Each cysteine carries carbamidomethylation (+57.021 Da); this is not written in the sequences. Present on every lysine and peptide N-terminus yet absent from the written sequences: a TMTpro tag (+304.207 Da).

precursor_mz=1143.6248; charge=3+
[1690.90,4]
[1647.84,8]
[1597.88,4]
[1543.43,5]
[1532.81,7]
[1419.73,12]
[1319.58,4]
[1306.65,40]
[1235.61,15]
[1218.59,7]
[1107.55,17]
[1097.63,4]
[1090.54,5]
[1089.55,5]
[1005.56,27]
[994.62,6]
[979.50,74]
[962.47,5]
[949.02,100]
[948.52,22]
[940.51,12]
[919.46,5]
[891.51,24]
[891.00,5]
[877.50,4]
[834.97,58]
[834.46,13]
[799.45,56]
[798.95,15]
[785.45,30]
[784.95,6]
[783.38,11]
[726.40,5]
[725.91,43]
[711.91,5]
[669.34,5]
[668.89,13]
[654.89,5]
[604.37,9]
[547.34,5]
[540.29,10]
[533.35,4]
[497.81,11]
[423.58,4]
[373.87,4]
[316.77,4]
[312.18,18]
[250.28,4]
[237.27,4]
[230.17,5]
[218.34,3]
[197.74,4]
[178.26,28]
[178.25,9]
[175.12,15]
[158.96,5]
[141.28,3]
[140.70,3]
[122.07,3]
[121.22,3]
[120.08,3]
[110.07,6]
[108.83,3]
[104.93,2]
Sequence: QKEVNENFAIDLIAQQPVNEVEHR 99%
PTMs: only the fixed ones
Error: +5.3 ppm
Explained intensity: 74%
Bond coverage: 19 of 23
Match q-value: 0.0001
Protein: NADH dehydrogenase [ubiquinone] iron-sulfur protein 6, mitochondrial (Ndufs6, P52503)
Protein's organism: Mus musculus
Measured neutral mass: 3427.853 Da
Residues whose order the peaks leave open: Q1-E3, P17-V18, V21-E22
Peaks accounted for:
[1690.90,4] = ?
[1647.84,8] = y14
[1597.88,4] = b8
[1543.43,5] = ?
[1532.81,7] = y13
[1419.73,12] = y12
[1319.58,4] = ?
[1306.65,40] = y11
[1235.61,15] = y10
[1218.59,7] = y10-17
[1107.55,17] = y9
[1097.63,4] = b14^2
[1090.54,5] = y9-17
[1089.55,5] = y9-18
[1005.56,27] = b12^2
[994.62,6] = b3
[979.50,74] = y8
[962.47,5] = y8-17
[949.02,100] = b11^2
[948.52,22] = ?
[940.51,12] = b11-17^2
[919.46,5] = ?
[891.51,24] = b10^2
[891.00,5] = ?
[877.50,4] = ?
[834.97,58] = b9^2
[834.46,13] = ?
[799.45,56] = b8^2
[798.95,15] = ?
[785.45,30] = ?
[784.95,6] = ?
[783.38,11] = y6
[726.40,5] = ?
[725.91,43] = b7^2
[711.91,5] = ?
[669.34,5] = y5
[668.89,13] = b6^2
[654.89,5] = ?
[604.37,9] = b5^2
[547.34,5] = b4^2
[540.29,10] = y4
[533.35,4] = ?
[497.81,11] = b3^2
[423.58,4] = ?
[373.87,4] = ?
[316.77,4] = ?
[312.18,18] = y2
[250.28,4] = ?
[237.27,4] = ?
[230.17,5] = ?
[218.34,3] = ?
[197.74,4] = ?
[178.26,28] = ?
[178.25,9] = ?
[175.12,15] = y1
[158.96,5] = ?
[141.28,3] = ?
[140.70,3] = ?
[122.07,3] = ?
[121.22,3] = ?
[120.08,3] = F immonium
[110.07,6] = H immonium
[108.83,3] = ?
[104.93,2] = ?

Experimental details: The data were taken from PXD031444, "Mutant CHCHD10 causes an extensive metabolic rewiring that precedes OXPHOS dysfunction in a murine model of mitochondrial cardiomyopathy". Organism(s): Mus musculus. The sample: material: heart. Protease used: trypsin. Fragmentation: HCD; instrument: Orbitrap Fusion Lumos.